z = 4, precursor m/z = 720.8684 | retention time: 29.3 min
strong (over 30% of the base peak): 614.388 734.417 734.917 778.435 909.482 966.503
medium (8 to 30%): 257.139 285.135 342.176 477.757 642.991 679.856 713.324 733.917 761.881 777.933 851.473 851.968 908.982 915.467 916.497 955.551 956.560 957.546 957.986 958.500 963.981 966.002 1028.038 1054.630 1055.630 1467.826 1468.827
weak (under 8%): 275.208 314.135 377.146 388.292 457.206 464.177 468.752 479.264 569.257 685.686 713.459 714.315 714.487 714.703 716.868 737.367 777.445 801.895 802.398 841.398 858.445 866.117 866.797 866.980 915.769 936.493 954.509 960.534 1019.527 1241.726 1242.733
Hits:
#1 HFEEGLKLPNLEDPATEPLRDFGQK | good
Calculated monoisotopic mass: 2879.4454 Da
Precursor error: -0.3 ppm
Share of listed intensity explained: 24%
Cleavages seen: 10 of 24
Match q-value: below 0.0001
Observed mass: 2879.444 Da
Assigned peaks: {"a(2)": 257.14, "b(2)": 285.14, "b(8)-H2O++": 468.75, "b(8)++": 477.76, "y(4)": 479.26, "internal PNLED": 569.26, "y(17)+++": 642.99, "y(12)++": 679.86, "b(6)": 713.32, "y(13)++": 737.37, "b(13)++": 761.88, "y(14)++": 801.90, "y(14)++ isotope": 802.40, "y(15)++": 858.45, "y(23)+++": 866.12, "y(16)++": 915.47, "b(8)-H2O": 936.49, "b(8)": 954.51, "y(8)": 960.53, "y(17)++": 963.98}
Likely also present: NLNDFSPESVVNQVPELKK/3 at m/z 719.71, with y(2) 275.21, b(3) 342.18, y(3) 388.29, b(4) 457.21, y(5) 614.39, y(6) 713.46, y(9) 1054.63

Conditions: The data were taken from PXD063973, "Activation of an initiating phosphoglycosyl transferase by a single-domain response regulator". The sample comes from Myxococcus xanthus DK 1622. Recorded for this sample: strain: DK1622 background; material: cells. Cleavage enzyme: trypsin. Precursors were fragmented using HCD; instrument: Orbitrap Exploris 480.